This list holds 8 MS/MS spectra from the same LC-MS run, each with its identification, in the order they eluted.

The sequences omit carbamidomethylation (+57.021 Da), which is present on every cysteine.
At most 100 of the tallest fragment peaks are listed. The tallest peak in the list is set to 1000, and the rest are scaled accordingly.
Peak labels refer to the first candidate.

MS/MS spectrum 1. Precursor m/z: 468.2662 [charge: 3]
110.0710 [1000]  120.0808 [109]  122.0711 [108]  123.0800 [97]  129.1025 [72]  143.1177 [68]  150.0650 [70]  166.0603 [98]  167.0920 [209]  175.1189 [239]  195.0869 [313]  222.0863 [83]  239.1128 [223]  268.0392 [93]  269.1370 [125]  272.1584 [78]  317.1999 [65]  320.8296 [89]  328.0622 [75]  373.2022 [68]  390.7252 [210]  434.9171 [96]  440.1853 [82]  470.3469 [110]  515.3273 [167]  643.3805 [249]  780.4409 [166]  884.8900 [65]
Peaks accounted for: y1 175.1189; y4 515.3273; y5 643.3805; y6 780.4409; y6^2+ 390.7252; b2 239.1128; HG-CO internal 167.0920; HG internal 195.0869; GLT internal 272.1584; immonium H 110.0710
Candidates:
1. THGLTIHQQIVR (prob. 90%)
PTMs: none; Chemical formula: C61H103N21O17; Precursor error: -5.2 ppm; Organism: Nitrospira moscoviensis

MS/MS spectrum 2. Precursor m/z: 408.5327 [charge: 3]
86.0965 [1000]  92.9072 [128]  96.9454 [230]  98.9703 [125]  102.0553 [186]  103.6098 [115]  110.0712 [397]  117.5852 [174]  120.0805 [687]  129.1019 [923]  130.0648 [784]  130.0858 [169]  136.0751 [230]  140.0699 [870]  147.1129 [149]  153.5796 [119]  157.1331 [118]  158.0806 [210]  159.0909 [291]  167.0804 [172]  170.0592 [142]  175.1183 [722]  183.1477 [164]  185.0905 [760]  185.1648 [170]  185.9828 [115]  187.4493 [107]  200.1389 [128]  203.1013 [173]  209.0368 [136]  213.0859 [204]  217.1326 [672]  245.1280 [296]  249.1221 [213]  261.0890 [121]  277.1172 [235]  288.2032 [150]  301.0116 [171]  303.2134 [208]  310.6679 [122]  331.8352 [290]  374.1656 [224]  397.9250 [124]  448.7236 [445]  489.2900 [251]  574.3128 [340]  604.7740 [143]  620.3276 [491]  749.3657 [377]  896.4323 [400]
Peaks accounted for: y1 175.1183; y2 303.2134; y3 489.2900; y4 620.3276; y4^2+ 310.6679; y5 749.3657; y6 896.4323; y6^2+ 448.7236; y7^3+ 331.8352; b2-H2O 213.0859; a1 102.0553; a2 203.1013; PFE internal 374.1656; immonium F 120.0805; immonium W 159.0909
Candidates:
1. ETPFEMWKR (prob. 99%)
PTMs: none; Chemical formula: C56H82N14O15S; Precursor error: -3.4 ppm; Organism: Nitrospira moscoviensis

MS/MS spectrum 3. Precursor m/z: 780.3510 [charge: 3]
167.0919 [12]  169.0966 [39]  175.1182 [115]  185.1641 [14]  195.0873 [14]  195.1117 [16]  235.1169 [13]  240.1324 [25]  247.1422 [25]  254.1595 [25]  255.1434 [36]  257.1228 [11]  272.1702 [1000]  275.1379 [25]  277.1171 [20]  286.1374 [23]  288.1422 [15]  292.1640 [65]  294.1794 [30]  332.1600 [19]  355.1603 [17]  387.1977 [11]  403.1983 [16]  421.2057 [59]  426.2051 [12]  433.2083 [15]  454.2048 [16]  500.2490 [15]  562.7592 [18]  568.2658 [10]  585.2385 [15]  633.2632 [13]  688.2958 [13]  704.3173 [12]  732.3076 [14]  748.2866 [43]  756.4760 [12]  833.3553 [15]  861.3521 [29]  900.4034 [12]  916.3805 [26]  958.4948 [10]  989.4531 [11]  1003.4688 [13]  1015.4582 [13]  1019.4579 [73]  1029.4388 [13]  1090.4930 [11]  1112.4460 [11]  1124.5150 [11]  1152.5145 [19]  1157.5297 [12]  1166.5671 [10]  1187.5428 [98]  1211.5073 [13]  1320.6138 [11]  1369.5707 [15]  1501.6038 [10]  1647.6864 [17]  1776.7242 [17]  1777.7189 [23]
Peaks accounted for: y1 175.1182; y2 272.1702; y3 387.1977; y5 688.2958; y8 1019.4579; y9 1090.4930; y10 1187.5428; b2 292.1640; b3 421.2057; b4 568.2658; b9 1015.4582; b10 1152.5145; b12 1320.6138; y2-H2O 254.1595; y2-NH3 255.1434; y6-H2O 833.3553; b2-NH3 275.1379; b3-H2O 403.1983; a10 1124.5150; GH-CO internal 167.0919; PA internal 169.0966; GH internal 195.0873; HP internal 235.1169; APA internal 240.1324; EF internal 277.1171; PAY internal 332.1600; PAPAY internal 500.2490; PAYWD internal 633.2632; PAYWDD internal 748.2866
Candidates:
1. YKEFMSATGHPAPAYWDDPR (prob. 99%)
PTMs: none; Chemical formula: C107H147N27O31S; Precursor error: -7.1 ppm; Organism: Nitrospira moscoviensis

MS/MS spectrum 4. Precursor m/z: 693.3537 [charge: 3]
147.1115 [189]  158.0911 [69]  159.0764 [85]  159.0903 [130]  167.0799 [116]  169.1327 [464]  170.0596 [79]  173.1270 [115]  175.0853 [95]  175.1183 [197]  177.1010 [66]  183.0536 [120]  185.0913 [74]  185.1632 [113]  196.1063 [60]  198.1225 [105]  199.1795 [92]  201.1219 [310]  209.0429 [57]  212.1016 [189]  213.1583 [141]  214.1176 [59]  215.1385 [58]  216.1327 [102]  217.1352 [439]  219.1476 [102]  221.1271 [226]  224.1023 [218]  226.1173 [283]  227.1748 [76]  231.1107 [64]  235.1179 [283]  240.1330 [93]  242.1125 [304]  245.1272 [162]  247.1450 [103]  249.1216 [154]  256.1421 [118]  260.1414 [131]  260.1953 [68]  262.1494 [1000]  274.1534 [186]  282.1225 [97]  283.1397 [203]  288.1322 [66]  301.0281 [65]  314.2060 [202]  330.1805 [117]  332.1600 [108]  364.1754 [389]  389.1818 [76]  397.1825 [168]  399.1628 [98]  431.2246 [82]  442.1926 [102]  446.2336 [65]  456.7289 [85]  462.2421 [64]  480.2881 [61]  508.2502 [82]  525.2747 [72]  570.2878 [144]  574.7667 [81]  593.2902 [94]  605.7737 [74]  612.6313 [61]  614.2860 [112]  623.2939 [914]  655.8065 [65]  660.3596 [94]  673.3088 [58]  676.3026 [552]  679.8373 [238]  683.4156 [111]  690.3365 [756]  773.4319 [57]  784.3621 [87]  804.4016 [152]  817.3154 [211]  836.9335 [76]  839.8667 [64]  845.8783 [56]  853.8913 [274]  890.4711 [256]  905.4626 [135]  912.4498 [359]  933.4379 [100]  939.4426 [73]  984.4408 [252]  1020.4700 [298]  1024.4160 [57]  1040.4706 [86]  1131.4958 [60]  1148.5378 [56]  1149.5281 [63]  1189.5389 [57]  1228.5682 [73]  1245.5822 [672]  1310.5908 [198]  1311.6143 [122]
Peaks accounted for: y1 175.1183; y2 262.1494; y6 676.3026; y7 804.4016; y8 933.4379; y9 1020.4700; y10 1148.5378; y10^2+ 574.7667; y11 1245.5822; y11^2+ 623.2939; y12^2+ 679.8373; b2 159.0764; y1-NH3 158.0911; y2-NH3 245.1272; y10-NH3 1131.4958; y11-NH3 1228.5682; y11-H2O^2+ 614.2860; b3-H2O 242.1125; b4-H2O 389.1818; TVL internal 314.2060; PQSE internal 442.1926; PQSEK internal 570.2878
Candidates:
1. GTTFTVLLPQSEKPMADSR (prob. 99%)
PTMs: none; Chemical formula: C90H148N24O30S; Precursor error: -5.8 ppm; Organism: Nitrospira moscoviensis

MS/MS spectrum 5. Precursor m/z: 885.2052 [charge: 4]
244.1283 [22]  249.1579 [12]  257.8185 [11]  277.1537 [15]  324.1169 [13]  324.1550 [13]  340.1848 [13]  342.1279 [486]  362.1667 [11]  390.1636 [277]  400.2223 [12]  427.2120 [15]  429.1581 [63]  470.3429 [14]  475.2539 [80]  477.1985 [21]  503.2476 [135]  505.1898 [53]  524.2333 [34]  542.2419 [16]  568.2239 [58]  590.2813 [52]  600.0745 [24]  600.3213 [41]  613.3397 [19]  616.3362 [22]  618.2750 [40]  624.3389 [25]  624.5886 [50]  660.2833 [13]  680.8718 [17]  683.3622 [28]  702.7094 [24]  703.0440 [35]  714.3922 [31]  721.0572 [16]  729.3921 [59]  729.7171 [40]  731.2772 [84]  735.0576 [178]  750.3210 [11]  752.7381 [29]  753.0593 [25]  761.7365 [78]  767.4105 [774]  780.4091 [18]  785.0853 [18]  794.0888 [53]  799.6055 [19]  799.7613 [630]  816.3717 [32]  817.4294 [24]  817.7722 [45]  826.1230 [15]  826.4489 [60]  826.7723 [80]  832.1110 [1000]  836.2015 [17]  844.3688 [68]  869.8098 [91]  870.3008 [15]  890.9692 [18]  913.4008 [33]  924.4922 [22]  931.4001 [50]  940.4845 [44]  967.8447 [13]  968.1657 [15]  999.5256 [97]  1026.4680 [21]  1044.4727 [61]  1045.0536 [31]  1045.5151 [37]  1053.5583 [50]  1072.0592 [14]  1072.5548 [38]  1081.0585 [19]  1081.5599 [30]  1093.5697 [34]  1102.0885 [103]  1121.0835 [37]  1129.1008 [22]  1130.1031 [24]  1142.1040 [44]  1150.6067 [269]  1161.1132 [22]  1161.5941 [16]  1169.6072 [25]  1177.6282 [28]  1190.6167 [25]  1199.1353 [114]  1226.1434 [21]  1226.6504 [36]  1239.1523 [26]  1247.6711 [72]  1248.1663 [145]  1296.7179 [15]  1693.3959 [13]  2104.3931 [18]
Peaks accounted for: y7 613.3397; y8 714.3922; y10 940.4845; y14^2+ 683.3622; y21^2+ 1053.5583; y21^3+ 702.7094; y22^2+ 1102.0885; y22^3+ 735.0576; y23^2+ 1150.6067; y23^3+ 767.4105; y24^2+ 1199.1353; y24^3+ 799.7613; y25^2+ 1247.6711; y25^3+ 832.1110; y26^3+ 869.8098; b4 427.2120; b5 542.2419; b8 931.4001; b9 1044.4727; y21-NH3^2+ 1045.0536; y22-NH3^2+ 1093.5697; y23-NH3^2+ 1142.1040; y24-NH3^2+ 1190.6167; y25-NH3^2+ 1239.1523; b5-H2O 524.2333; b7-H2O 750.3210; b8-H2O 913.4008; b9-H2O 1026.4680; TAA internal 244.1283; YL-CO internal 249.1579; YL internal 277.1537; PED-H2O internal 324.1169; PED internal 342.1279; PEY internal 390.1636; SPED internal 429.1581; PEYL internal 503.2476; DPEY internal 505.1898; PEDPE internal 568.2239; y21^3+ isotope 703.0440; y25^2+ isotope 1248.1663
Candidates:
1. LSPEDPEYLPPPPPTAFPARPTARPETAAAGPAR (prob. 90%)
PTMs: none; Chemical formula: C160H245N43O48; Precursor error: -3.8 ppm; Organism: Nitrospira moscoviensis

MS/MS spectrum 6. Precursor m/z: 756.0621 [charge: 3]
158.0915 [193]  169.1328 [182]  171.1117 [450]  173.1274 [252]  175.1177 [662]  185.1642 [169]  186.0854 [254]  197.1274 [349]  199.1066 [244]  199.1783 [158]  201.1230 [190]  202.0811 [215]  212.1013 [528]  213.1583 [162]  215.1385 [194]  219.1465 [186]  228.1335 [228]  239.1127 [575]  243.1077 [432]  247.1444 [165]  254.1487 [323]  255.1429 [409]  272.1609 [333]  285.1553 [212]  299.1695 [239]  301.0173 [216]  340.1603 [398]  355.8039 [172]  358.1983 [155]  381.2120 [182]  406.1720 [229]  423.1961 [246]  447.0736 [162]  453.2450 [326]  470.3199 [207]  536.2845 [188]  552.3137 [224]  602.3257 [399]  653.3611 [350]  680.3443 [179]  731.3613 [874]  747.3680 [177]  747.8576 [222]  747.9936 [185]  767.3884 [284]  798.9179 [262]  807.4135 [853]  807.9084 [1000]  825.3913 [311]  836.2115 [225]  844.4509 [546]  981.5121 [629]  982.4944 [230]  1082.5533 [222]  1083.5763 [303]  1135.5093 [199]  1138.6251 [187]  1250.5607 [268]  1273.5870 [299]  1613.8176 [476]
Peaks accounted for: y1 175.1177; y6 602.3257; y7 731.3613; y8 844.4509; y9 981.5121; y10 1082.5533; y15 1613.8176; y15^2+ 807.4135; b2 199.1066; b7 653.3611; y1-NH3 158.0915; y2-NH3 255.1429; b5-H2O 423.1961; b6-H2O 536.2845; a2 171.1117; a3 228.1335; PGG internal 212.1013; GGQ internal 243.1077; GQL internal 299.1695; PGGQ internal 340.1603; PGGQL internal 453.2450; PGGQLV internal 552.3137; y15^2+ isotope 807.9084
Candidates:
1. TPGGQLVPVSTFTHIETGTAPR (prob. 90%)
PTMs: none; Chemical formula: C100H160N28O32; Precursor error: -4.8 ppm; Organism: Nitrospira moscoviensis

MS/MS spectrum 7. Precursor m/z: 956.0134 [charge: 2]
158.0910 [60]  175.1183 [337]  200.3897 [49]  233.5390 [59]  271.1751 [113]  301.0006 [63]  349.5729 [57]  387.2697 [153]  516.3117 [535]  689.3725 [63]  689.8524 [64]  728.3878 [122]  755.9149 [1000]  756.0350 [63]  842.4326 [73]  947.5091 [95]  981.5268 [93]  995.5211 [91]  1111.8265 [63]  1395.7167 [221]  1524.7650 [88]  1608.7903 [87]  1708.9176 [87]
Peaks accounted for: y1 175.1183; y3 387.2697; y4 516.3117; y6 728.3878; y7 842.4326; y13^2+ 755.9149; b13 1395.7167; b14 1524.7650; y1-NH3 158.0910; y2-NH3 271.1751; b13-NH3^2+ 689.8524; precursor-NH3^2+ 947.5091
Candidates:
1. ATLDGLTQLRNPDEVLR (prob. 90%)
PTMs: none; Chemical formula: C81H139N25O28; Precursor error: -5.2 ppm; Organism: Nitrospira moscoviensis

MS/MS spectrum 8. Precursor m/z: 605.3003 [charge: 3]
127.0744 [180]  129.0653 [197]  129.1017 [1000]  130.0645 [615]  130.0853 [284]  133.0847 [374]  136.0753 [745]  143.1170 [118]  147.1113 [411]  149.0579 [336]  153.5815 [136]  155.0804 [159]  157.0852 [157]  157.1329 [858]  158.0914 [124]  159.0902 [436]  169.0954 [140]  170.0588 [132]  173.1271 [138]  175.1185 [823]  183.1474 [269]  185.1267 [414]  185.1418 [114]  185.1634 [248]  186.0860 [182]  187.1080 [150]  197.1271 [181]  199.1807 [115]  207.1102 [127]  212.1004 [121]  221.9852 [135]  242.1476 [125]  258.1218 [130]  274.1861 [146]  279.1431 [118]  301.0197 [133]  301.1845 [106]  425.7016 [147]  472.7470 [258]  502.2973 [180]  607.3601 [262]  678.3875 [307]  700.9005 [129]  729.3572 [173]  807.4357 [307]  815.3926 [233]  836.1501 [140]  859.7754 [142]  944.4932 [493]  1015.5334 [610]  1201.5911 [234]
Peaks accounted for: y1 175.1185; y5 607.3601; y6 678.3875; y7 807.4357; y8 944.4932; y8^2+ 472.7470; y9 1015.5334; y10 1201.5911; y13^2+ 729.3572; y15^2+ 815.3926; b2 185.1267; b3 242.1476; y1-NH3 158.0914; a2 157.1329; AG internal 129.0653; GQ internal 186.0860; AW internal 258.1218; immonium W 159.0902
Candidates:
1. IAGDGQAWAHEAATFLR (prob. 99%)
PTMs: none; Chemical formula: C81H120N24O24; Precursor error: -6.4 ppm; Organism: Nitrospira moscoviensis

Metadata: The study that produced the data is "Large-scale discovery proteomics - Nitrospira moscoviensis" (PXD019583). Taxonomy: Nitrospira moscoviensis. Recorded for this sample: run type: fraction series; strain: M-1; genome: NZ_CP011801.1; material: cells; medium: NOB mineral salts medium with nitrite; setting: membrane bioreactor, steady state; extract: soluble protein fraction, high pH reversed-phase fractionated; fraction: high pH fraction 6. Proteins were cut into peptides with trypsin. Measurements were performed with Q Exactive as the instrument.